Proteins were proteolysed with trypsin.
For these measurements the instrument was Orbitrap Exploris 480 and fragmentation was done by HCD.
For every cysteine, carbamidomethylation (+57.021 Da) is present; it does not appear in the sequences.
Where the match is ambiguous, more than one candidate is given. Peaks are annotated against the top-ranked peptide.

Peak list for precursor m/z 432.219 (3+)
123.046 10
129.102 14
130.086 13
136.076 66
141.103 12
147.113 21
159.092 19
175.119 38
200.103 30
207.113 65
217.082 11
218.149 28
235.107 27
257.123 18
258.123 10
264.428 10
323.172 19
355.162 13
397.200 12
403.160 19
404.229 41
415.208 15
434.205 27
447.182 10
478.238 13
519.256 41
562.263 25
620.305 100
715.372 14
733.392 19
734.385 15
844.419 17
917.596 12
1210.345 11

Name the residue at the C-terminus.
That is lysine (K).

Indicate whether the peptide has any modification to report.
Modifications to report: none.

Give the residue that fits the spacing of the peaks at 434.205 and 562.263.
The gap comes to 128.058. The residue that fits is glutamine (Q), residue mass 128.059.

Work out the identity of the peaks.
y1 (147.113); y2 (218.149); y3 (404.229); y4 (519.256); y5 (620.305); y6 (733.392); b2 (235.107); b4 (434.205); b5 (562.263); y1-H2O (129.102); y1-NH3 (130.086); y6-H2O (715.372); y7-NH3 (844.419); a2 (207.113); int. AQ (200.103); int. TD (217.082); int. QQ (257.123); int. WA (258.123); int. TDW (403.160); immonium Y (136.076); immonium W (159.092)

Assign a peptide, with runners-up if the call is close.
AYAQQLTDWAK
Confidence: secure
Competing matches: nothing close

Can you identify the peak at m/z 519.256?
At m/z 519.256: y4, corresponding to the last 4 residues (DWAK), charge 1+.

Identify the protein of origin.
Protein kinase C and casein kinase substrate in neurons protein 1 (Pacsin1, Q9Z0W5), residues 52 to 62.

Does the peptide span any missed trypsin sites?
None present.

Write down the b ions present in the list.
b2, b4 and b5.